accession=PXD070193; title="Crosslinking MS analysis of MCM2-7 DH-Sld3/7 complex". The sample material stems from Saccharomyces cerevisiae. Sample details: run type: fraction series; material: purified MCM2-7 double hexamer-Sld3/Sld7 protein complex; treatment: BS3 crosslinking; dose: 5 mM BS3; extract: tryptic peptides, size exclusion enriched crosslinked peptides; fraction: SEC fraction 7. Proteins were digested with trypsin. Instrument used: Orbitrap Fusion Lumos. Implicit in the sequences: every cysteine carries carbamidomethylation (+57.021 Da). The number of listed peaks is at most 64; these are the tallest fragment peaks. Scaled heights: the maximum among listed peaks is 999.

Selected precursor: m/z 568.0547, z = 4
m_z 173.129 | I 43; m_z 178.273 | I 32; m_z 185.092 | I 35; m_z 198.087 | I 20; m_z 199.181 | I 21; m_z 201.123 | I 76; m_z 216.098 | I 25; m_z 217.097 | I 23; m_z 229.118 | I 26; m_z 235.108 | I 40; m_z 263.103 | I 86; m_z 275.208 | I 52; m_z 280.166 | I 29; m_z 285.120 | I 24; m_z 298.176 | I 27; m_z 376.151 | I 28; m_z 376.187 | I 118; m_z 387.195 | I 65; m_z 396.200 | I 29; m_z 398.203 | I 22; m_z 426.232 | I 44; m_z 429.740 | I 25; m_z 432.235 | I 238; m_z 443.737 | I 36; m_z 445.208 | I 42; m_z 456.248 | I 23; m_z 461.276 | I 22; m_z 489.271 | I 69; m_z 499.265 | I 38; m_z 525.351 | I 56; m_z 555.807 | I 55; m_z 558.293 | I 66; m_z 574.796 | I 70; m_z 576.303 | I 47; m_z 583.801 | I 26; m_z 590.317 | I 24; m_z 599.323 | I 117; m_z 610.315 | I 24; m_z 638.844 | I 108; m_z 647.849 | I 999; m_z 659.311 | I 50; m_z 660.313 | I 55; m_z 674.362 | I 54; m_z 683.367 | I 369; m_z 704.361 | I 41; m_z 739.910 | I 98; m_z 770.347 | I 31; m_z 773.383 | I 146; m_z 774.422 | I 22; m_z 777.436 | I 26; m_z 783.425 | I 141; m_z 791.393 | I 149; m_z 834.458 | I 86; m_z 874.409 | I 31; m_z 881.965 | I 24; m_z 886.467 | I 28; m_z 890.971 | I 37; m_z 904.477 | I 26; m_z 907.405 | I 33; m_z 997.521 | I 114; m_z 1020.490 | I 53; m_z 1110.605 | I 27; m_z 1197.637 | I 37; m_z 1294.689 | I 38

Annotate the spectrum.
y2 +KK: 275.208
y4 +HI: 525.351
y6 +HD: 777.436
y7 +G: 834.458
y8 +Y: 997.521
y8(2+): 499.265
y9 +I: 1110.605
y9(2+): 555.807
y10 +S: 1197.637
y10(2+): 599.323
y11 +P: 1294.689
y11(2+): 647.849
y11(3+): 432.235
y12(2+) +A: 683.367
y13(2+) +L: 739.910
y14(2+) +S: 783.425
y16(2+) +SQ: 890.971
b2 +FD: 263.103
b3 +I: 376.187
b4 +L: 489.271
b5 +S: 576.303
b6 +Q: 704.361
b7 +S: 791.393
b8 +L: 904.477
y10-18(2+): 590.317
y11-18(2+): 638.844
y12-18(2+): 674.362
y14-18(2+): 774.422
y16-18(2+): 881.965
b5-18: 558.293
b7-18: 773.383
b8-18: 886.467
a2: 235.108
a4: 461.276
internal-LS-28: 173.129
internal-PS: 185.092
internal-SQ-18: 198.087
internal-LS: 201.123
internal-SQ: 216.098
internal-DI: 229.118
internal-PSI-18: 280.166
internal-PSI: 298.176

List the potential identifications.
FDILSQSLAPSIYGHDHIKK
Conf.: 99%